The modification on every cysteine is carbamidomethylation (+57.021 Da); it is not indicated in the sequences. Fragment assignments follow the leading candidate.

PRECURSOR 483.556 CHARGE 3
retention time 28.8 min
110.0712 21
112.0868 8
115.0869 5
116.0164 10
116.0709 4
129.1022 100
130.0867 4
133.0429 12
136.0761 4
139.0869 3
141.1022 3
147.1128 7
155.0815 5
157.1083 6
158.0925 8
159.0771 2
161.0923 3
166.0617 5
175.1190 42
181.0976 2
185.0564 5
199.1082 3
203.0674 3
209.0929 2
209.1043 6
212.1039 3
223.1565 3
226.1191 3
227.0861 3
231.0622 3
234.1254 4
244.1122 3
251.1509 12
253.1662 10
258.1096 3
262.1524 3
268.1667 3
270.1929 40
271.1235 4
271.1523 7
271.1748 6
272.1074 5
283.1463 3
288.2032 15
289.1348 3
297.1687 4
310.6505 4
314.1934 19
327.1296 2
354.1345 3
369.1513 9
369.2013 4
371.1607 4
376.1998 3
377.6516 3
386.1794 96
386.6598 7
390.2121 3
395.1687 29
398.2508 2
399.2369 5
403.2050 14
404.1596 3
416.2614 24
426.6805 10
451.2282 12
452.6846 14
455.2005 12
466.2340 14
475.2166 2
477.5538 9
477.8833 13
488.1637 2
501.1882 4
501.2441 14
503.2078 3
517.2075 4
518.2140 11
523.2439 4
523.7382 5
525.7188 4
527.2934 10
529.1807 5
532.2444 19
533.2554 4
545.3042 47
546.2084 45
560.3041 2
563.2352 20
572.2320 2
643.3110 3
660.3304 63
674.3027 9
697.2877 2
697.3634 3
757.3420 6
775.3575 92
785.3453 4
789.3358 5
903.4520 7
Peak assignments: immonium R-NH3 112.09; immonium C(cam) 133.04; y1-H2O 157.11; y1-NH3 158.09; y1 175.12; int(DD-CO) 203.07; int(DD) 231.06; int(EQ) 258.11; y2-H2O 270.19; b2 271.15; y2-NH3 271.17; y2 288.20; int(CK) 289.13; b3-NH3 369.15; b3 386.18; b6-NH3(2+) 386.66; b6(2+) 395.17; y3-H2O 398.25; y3-NH3 399.24; int(DCK) 404.16; y3 416.26; b7(2+) 452.68; prec-H2O(3+) 477.55; prec-NH3(3+) 477.88; int(DDEQ) 488.16; b8(2+) 517.21; a4 518.21; y8-H2O(2+) 523.24; y4-H2O 527.29; b4-NH3 529.18; y8(2+) 532.24; y4 545.30; b4 546.21; b9-H2O(2+) 572.23; y5-NH3 643.31; y5 660.33; b5 674.30; y6-H2O 757.34; y6 775.36; b6 789.34; y7 903.45
ID: RNDCKDDEQLR
Conf.: 99%
Chemical formula: C55H93N21O23S | Monoisotopic mass: 1447.6474 Da | Matched intensity: 62% | Backbone bonds with an ion: 9 of 10 | Stretches of unproven order: R1-N2

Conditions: The digest was prepared with trypsin. Mass spectrometer Orbitrap Exploris 480, fragmentation HCD.